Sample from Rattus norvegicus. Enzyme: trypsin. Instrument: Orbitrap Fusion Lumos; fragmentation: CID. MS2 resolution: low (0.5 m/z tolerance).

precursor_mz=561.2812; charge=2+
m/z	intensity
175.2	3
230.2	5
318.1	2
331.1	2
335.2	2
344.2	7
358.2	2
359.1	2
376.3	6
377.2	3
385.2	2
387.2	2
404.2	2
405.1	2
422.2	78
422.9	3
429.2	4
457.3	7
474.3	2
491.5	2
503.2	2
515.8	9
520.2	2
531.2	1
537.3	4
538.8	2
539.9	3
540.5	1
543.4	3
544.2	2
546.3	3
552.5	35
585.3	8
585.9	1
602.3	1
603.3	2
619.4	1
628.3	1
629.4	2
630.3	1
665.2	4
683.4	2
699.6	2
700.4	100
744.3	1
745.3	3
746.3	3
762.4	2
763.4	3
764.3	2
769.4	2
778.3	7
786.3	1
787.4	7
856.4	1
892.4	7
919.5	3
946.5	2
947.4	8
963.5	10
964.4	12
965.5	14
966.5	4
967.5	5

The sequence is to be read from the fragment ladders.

Precursor at m/z 561.2812 and 2+, hence neutral mass 1120.548 Da.

Series: y; read from: C-terminus; start: water plus a proton (19.018):
y1 175.2: +156.2 = R
y2 335.2: +160.0 = C(+57.02)
y3 422.2: +87.0 = S
y4 537.3: +115.1 = D
y5 665.2: +127.9 = Q
y6 778.3: +113.1 = L/I
From the last y ion to the whole peptide (MH+): 343.3 = N with the terminal +229.16

b series, read from the N-terminus, beginning at a proton (1.007):
b1 344.2: +343.2 = N with the terminal +229.16
b2 457.3: +113.1 = L/I
b3 585.3: +128.0 = Q
b4 700.4: +115.1 = D
b5 787.4: +87.0 = S
b6 947.4: +160.0 = C(+57.02)
Beyond the last b ion, up to the whole peptide (MH+, less water): 156.1 = R

It matches (+229.16)-NLQDSC(+57.02)R, which is 1120.550 Da by calculation. Caveat: nothing in these steps tells L from I.

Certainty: secure, 99%
Peak annotations: 700.4 b4 | 422.2 y3 | 552.5 precursor-18^2 | 585.3 b3 | 947.4 b6 | 344.2 b1 | 457.3 b2 | 787.4 b5 | 778.3 y6 | 537.3 y4 | 429.2 a2 | 665.2 y5 | 175.2 y1 | 919.5 a6 | 683.4 b4-17 | 318.1 y2-17 | 405.1 y3-17 | 769.4 b5-18 | 335.2 y2